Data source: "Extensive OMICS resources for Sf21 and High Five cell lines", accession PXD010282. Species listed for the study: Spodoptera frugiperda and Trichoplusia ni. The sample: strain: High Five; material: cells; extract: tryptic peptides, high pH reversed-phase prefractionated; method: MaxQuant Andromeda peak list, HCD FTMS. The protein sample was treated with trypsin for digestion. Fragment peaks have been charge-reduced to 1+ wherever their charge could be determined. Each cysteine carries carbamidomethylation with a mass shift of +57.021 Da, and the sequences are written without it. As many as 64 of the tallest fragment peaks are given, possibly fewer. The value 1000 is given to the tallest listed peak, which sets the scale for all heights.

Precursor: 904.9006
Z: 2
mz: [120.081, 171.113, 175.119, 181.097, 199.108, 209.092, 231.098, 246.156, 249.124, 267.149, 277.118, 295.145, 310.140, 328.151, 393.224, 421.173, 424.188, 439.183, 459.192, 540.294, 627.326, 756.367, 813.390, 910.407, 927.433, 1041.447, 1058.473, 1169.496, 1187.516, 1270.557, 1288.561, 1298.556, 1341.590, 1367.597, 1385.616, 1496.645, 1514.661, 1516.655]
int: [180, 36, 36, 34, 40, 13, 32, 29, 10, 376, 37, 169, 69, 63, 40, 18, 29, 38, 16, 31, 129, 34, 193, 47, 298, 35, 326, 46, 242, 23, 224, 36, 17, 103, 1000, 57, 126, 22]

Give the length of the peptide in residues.
15 residues long.

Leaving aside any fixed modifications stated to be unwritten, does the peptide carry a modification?
Negative.

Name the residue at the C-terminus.
Arginine, symbol R.

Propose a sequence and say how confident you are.
FFEPTEMNGESFFAR (0.99)

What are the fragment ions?
120.08 (immonium F), 171.11 (int(PT-CO)), 175.12 (y1), 181.10 (int(PT-H2O)), 199.11 (int(PT)), 231.10 (int(TE)), 246.16 (y2), 249.12 (int(FE-CO)), 267.15 (a2), 277.12 (int(FE)), 295.15 (b2), 310.14 (int(EPT-H2O)), 328.15 (int(EPT)), 393.22 (y3), 421.17 (int(GESF)), 424.19 (b3), 459.19 (int(PTEM)), 540.29 (y4), 627.33 (y5), 756.37 (y6), 813.39 (y7), 910.41 (y8-NH3), 927.43 (y8), 1041.45 (y9-NH3), 1058.47 (y9), 1169.50 (y10-H2O), 1187.52 (y10), 1270.56 (y11-H2O), 1288.56 (y11), 1367.60 (y12-H2O), 1385.62 (y12), 1496.65 (y13-H2O), 1514.66 (y13)

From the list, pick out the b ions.
b2 and b3.